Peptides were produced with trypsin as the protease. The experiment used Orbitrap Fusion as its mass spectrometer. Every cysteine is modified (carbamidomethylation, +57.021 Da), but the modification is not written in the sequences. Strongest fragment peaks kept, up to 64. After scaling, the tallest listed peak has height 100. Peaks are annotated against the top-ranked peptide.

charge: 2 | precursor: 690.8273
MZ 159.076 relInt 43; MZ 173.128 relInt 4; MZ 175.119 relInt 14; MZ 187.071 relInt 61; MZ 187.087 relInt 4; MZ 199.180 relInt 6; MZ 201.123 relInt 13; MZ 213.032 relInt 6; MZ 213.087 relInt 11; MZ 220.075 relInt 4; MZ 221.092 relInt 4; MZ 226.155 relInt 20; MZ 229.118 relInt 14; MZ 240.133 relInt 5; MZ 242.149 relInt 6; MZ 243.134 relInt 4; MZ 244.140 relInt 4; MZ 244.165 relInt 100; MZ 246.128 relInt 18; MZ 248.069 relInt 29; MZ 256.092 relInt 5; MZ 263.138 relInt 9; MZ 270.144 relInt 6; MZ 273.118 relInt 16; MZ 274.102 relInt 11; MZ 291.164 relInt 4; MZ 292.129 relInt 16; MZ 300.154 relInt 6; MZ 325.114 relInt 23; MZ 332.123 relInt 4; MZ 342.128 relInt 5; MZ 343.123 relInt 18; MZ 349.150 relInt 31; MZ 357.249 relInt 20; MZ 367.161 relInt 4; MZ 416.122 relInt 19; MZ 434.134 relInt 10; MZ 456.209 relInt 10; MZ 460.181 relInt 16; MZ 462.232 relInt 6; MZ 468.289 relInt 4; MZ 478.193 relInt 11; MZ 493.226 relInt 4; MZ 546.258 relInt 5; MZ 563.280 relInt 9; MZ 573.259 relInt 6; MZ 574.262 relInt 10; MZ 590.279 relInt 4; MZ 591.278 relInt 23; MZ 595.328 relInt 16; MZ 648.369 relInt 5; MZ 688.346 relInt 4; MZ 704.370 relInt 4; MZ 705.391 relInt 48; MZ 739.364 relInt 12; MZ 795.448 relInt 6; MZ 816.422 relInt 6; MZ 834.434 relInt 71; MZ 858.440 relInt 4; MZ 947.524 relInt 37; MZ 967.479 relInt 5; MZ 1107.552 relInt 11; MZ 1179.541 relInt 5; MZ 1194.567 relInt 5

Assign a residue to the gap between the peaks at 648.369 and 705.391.
Between the peaks lies a gap of 57.022, matching glycine (G), for which the residue mass is 57.021.

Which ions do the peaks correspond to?
a2 159.076, b2 187.071, int(SC-CO) 220.075, int(GY) 221.092, y2-H2O 226.155, int(QL) 242.149, int(IE) 243.134, y2 244.165, int(SC) 248.069, b3-H2O 256.092, b3 274.102, int(YQ) 292.129, int(IEG) 300.154, int(GYQ) 349.150, y3 357.249, b4-H2O 416.122, b4 434.134, int(CIEG) 460.181, int(GYQL) 462.232, int(EGYQ) 478.193, y5 648.369, y6 705.391, y7-H2O 816.422, y7 834.434, y8 947.524, y9 1107.552, y10 1194.567

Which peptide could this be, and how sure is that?
1. DASCIEGYQLPK (prob. 0.99)

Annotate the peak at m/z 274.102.
The ion b3 accounts for m/z 274.102: the first 3 residues (DAS), charge 1+.

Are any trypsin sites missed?
None.